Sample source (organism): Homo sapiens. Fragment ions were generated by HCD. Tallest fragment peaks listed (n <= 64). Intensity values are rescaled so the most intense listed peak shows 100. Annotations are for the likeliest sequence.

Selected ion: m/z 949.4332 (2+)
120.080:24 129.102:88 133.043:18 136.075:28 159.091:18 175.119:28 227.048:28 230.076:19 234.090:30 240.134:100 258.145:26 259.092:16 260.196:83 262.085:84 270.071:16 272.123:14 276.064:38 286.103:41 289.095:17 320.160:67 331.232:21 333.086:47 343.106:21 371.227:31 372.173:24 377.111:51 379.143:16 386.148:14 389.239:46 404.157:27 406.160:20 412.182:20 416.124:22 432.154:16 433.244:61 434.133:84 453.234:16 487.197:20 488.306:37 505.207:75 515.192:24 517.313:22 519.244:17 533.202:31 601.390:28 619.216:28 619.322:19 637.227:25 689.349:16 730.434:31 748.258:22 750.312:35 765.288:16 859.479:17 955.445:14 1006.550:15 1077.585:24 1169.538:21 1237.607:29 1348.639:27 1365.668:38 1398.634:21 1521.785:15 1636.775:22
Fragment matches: {"260.196": "y2", "389.239": "y3", "488.306": "y4", "601.390": "y5", "730.434": "y6", "859.479": "y7", "1006.550": "y8", "1077.585": "y9", "1237.607": "y10", "1365.668": "y11", "1636.775": "y14", "262.085": "b2", "377.111": "b3", "434.133": "b4", "533.202": "b5", "371.227": "y3-H2O", "1348.639": "y11-NH3", "416.124": "b4-H2O", "515.192": "b5-H2O", "234.090": "a2", "505.207": "a5", "240.134": "internal EK-H2O", "258.145": "internal EK", "259.092": "internal EE", "272.123": "internal DGV", "276.064": "internal C[+57.0215]D", "289.095": "internal QC[+57.0215]", "333.086": "internal C[+57.0215]DG", "372.173": "internal EEL", "379.143": "internal C[+57.0215]AF", "406.160": "internal FEE", "432.154": "internal C[+57.0215]DGV", "519.244": "internal FEEL", "120.080": "immonium F", "133.043": "immonium C(cam)"}
ID: TC[+57.0215]DGVQC[+57.0215]AFEELVEKI (prob. 0.99)
Calculated monoisotopic mass: 1896.8598 Da
Precursor mass error: -4.2 ppm